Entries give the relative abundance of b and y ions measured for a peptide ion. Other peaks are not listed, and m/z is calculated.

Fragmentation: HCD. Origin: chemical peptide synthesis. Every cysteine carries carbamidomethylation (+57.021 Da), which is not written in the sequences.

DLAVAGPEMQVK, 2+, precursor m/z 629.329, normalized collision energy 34
229.118|100 "b2"
300.155|100 "b3"
859.434|88 "y8"
788.397|66 "y7"
731.376|25 "y6"
958.503|23 "y9"
505.280|15 "y4"
1029.540|14 "y10"
399.224|11 "b4"
374.240|8 "y3"
366.191|7 "y6++"
394.702|4 "y7++"
147.113|4 "y1"
246.181|3 "y2"
634.323|3 "y5"
470.261|2 "b5"
571.816|2 "y11++"
527.282|1 "b6"

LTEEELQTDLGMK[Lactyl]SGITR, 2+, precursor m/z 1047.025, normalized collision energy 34
175.119|100 "y1"
215.139|77 "b2"
1250.641|68 "y11"
921.482|66 "y8"
1378.699|54 "y12"
1034.566|39 "y9"
1491.784|32 "y13"
1149.593|29 "y10"
944.457|24 "b8"
533.304|24 "y5"
276.167|20 "y2"
389.251|17 "y3"
344.182|14 "b3"

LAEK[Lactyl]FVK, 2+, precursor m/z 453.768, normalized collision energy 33
793.445|100 "y6"
722.408|53 "y5"
393.250|29 "y3"
593.366|28 "y4"
147.113|27 "y1"
185.128|21 "b2"
246.181|12 "y2"

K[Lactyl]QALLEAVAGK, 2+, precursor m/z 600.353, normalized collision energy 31
871.525|100 "y9"
329.182|71 "b2"
400.219|48 "b3"
275.171|44 "y3"
147.113|44 "y1"
204.134|38 "y2"
574.320|29 "y6"
687.404|29 "y7"
800.488|26 "y8"
445.277|17 "y5"
999.583|17 "y10"
374.240|16 "y4"
826.467|9 "b7"
755.430|8 "b6"
513.303|5 "b4"
413.737|4 "b7++"
400.747|2 "y8++"

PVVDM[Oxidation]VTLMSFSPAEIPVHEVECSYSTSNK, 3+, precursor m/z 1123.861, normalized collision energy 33
197.128|100 "b2"
411.224|72 "b4"
296.197|47 "b3"
536.267|30 "y5"
558.259|26 "b5"
657.328|22 "b6"
449.235|21 "y4"
348.188|18 "y3"
261.156|16 "y2"
1002.500|15 "b9"

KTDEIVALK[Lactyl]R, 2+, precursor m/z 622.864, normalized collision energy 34
1116.626|100 "y9"
1015.578|72 "y8"
658.425|68 "y5"
900.551|40 "y7"
771.509|35 "y6"
559.356|34 "y4"
175.119|32 "y1"
230.150|12 "b2"
686.372|12 "b6"
488.319|11 "y3"
345.177|10 "b3"
587.304|8 "b5"
375.235|7 "y2"
474.219|5 "b4"
757.409|3 "b7"
870.493|3 "b8"

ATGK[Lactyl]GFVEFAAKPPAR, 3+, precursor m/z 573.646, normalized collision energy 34
175.119|100 "y1"
440.262|64 "y4"
173.092|35 "b2"
645.354|31 "y12++"
230.114|26 "b3"
430.230|25 "b4"
857.499|24 "y8"
244.129|20 "b5++"
986.542|20 "y9"
710.431|19 "y7"
639.394|13 "y6"
568.357|13 "y5"
493.775|11 "y9++"
773.922|10 "y14++"

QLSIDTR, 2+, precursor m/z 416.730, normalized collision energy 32
276.167|100 "y2"
591.310|64 "y5"
391.194|51 "y3"
175.119|26 "y1"
504.278|15 "y4"
242.150|9 "b2"
704.394|8 "y6"
252.642|2 "y4++"
329.182|2 "b3"
296.158|2 "y5++"
557.293|1 "b5"
352.701|1 "y6++"

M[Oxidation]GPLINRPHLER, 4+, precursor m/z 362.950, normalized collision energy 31
517.796|100 "y8++"
461.254|91 "y7++"
415.579|55 "y10+++"
574.338|52 "y9++"
175.119|45 "y1"
417.246|43 "y3"
304.162|42 "y2"
345.533|30 "y8+++"
383.228|25 "y9+++"
209.126|19 "y3++"
326.182|14 "y5++"
434.586|14 "y11+++"
404.233|9 "y6++"
651.357|7 "y5"
448.245|6 "b8++"
205.064|5 "b2"
399.718|5 "b7++"
307.839|5 "y7+++"
554.305|3 "y4"
895.482|2 "b8"
573.316|2 "b10++"
277.656|2 "y4++"
415.201|1 "b4"

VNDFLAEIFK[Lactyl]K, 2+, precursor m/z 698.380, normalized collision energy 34
807.461|100 "y6"
329.146|77 "b3"
347.229|69 "y2"
494.297|68 "y3"
660.335|67 "b6"
920.545|61 "y7"
736.424|40 "y5"
214.119|39 "b2"
1182.641|37 "y9"
147.113|36 "y1"
607.381|33 "y4"
1067.614|24 "y8"
1296.683|12 "y10"
476.214|6 "b4"

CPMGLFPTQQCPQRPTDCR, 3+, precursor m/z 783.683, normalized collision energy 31
980.959|100 "y16++"
335.150|94 "y2"
822.372|90 "y13++"
895.907|58 "y14++"
389.131|42 "b3"
1046.480|34 "y17++"
175.119|25 "y1"
446.153|16 "b4"
258.091|14 "b2"
706.305|11 "b6"
952.449|10 "y15++"
559.237|8 "b5"
1007.950|8 "b17++"
648.277|6 "y5"
515.248|4 "y8++"
1095.006|4 "y18++"
773.846|3 "y12++"
595.264|3 "y9++"
659.293|2 "y10++"
1160.523|1 "b10"
1189.520|1 "y9"
851.387|1 "b14++"
804.378|1 "y6"

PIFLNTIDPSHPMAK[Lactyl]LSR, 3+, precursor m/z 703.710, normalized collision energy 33
874.482|100 "y7"
1195.625|52 "y10"
211.144|44 "b2"
598.316|41 "y10++"
358.213|27 "b3"
1310.652|22 "y11"
876.459|18 "y15++"
819.917|16 "y14++"
949.993|13 "y16++"
506.274|12 "y8++"
655.830|10 "y11++"
762.896|10 "y13++"
437.744|9 "y7++"
1011.540|9 "y8"
1011.551|9 "b9"
777.429|7 "y6"
712.372|7 "y12++"
646.388|7 "y5"
1098.572|6 "y9"
1098.583|6 "b10"
471.297|6 "b4"
175.119|5 "y1"
575.351|5 "y4"
1423.736|4 "y12"
914.498|4 "b8"
375.235|4 "y3"
867.948|3 "b15++"
585.340|3 "b5"
262.151|2 "y2"
1524.784|2 "y13"
549.790|2 "y9++"
1638.827|1 "y14"
1235.642|1 "b11"
767.890|1 "b14++"

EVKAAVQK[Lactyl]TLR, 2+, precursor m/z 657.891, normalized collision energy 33
357.213|100 "b3"
958.568|64 "y8"
717.425|46 "y5"
175.119|11 "y1"
389.251|5 "y3"
589.367|4 "y4"
288.203|4 "y2"
229.118|1 "b2"
598.356|1 "b6"
726.414|1 "b7"
428.250|1 "b4"